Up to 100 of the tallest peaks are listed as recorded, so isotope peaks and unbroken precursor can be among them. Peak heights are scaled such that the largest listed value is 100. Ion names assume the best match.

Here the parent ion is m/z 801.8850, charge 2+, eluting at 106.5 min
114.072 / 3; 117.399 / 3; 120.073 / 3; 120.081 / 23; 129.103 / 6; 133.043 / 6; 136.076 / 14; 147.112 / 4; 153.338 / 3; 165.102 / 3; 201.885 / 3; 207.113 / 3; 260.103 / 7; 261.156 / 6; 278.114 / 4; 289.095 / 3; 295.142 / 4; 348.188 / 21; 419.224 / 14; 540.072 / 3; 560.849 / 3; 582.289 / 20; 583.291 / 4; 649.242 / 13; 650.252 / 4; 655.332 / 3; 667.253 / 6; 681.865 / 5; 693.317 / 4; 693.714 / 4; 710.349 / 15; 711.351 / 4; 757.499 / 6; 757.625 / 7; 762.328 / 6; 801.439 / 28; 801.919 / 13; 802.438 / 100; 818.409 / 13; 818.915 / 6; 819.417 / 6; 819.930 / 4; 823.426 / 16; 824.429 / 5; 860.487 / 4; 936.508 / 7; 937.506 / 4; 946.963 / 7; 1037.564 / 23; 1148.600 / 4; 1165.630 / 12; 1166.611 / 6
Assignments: 147.112 (y1 +K); 261.156 (y2 +N); 348.188 (y3 +S); 419.224 (y4 +A); 582.289 (y5 +Y); 710.349 (y6 +Q); 823.426 (y7 +L); 936.508 (y8 +L); 1037.564 (y9 +T); 1165.630 (y10 +Q); 278.114 (b2 +(carb)-SF); 667.253 (b5 +C(cam)QT); 129.103 (y1-18); 693.317 (y6-17); 1148.600 (y10-17); 260.103 (b2-18); 649.242 (b5-18); 762.328 (b6-18); 289.095 (internal-C(cam)Q); 120.081 (Imm-F); 133.043 (Imm-C(cam)); 136.076 (Imm-Y); 583.291 (y5+i); 711.351 (y6+i); 824.429 (y7+i); 937.506 (y8+i)
Assignment: (carb)-SFC(cam)QTLLQYASNK
Estimated confidence: near certain
Alternative assignments: -
Monoisotopic mass: 1601.7508 Da
Share of listed intensity explained: 51%
Backbone bonds with an ion: 11 of 12
Protein: Zinc finger protein Rlf (RLF, Q13129)
Location: 76-88
Taxon: Homo sapiens
Precursor neutral mass: 1601.755 Da

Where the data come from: This sample is of Homo sapiens origin. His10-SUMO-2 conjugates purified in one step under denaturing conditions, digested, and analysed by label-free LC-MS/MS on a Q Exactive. Conditions of this sample: strain: U2OS; treatment: untreated; time: 0 h; extract: His10-SUMO-2 conjugate purification (denaturing). The protease here was trypsin. Acquired with HCD fragmentation.